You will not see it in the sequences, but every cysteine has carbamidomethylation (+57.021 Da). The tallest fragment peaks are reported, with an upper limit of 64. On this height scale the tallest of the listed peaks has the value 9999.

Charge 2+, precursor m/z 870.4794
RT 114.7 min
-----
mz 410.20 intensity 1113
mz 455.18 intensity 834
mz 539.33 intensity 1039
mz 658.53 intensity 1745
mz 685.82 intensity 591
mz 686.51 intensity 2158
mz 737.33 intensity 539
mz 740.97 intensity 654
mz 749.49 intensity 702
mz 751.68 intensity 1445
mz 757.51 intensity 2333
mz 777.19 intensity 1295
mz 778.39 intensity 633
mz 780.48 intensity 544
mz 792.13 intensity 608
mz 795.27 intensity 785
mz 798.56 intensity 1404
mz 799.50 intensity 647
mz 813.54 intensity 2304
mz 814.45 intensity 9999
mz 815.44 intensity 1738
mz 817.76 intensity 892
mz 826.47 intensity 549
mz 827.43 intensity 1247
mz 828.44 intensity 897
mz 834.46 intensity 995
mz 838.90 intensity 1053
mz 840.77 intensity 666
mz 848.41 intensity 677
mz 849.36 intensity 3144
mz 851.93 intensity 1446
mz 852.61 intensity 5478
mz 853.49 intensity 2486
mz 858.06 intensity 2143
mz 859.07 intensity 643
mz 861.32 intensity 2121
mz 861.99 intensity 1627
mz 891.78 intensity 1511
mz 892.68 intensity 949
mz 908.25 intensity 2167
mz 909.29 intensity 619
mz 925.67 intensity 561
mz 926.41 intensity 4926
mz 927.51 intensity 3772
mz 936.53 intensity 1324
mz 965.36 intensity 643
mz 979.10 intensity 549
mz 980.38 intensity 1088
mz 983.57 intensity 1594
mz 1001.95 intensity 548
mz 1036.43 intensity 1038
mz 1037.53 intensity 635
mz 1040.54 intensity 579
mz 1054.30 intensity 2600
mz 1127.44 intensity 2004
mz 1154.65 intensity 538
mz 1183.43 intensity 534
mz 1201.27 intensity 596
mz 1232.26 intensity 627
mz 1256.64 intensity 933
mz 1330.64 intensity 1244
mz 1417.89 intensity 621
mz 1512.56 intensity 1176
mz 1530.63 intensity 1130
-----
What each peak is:
m/z 410.20: y(4)
m/z 539.33: y(5)
m/z 686.51: y(6)
m/z 749.49: y(14)^2
m/z 757.51: y(7)
m/z 795.27: b(7)-H2O
m/z 813.54: b(7)
m/z 814.45: y(8)
m/z 815.44: y(8) 13C
m/z 861.32: precursor-H2O^2
m/z 926.41: b(8)
m/z 927.51: y(9)
m/z 965.36: b(9)-H2O
m/z 983.57: b(9)
m/z 1036.43: b(10)-H2O
m/z 1040.54: y(10)
m/z 1127.44: y(11)
m/z 1256.64: y(12)
m/z 1330.64: b(12)
m/z 1417.89: b(13)
m/z 1530.63: b(14)
Plausible peptides:
1) ELQLESLLGAFESLGK[+6.0201]	0.99
PTMs: a heavy SILAC label on K16
Monoisotopic mass: 1738.9448 Da
Precursor error: -0.3 ppm
Matched intensity: 46%
Cleavages seen: 12 of 15
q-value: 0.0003
Protein: Proteasome adapter and scaffold protein ECM29 (Ecpas, Q6PDI5)
Protein positions: 1681-1696
Species: Mus musculus
Observed mass: 1738.944 Da
Stretches of unproven order: E1-L2, Q3-L4, G15-K16

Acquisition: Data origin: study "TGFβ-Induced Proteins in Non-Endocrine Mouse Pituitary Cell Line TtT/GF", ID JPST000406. The biological source of the sample is Mus musculus. Sample details: strain: TtT/GF; material: cultured cells; silac mix: vehicle (light) and SB431542 TGFβ receptor I inhibitor (heavy); fraction: fraction 2. Proteins were cut into peptides with trypsin. Spectra were acquired on LTQ Orbitrap. MS2 resolution: low (0.5 m/z tolerance).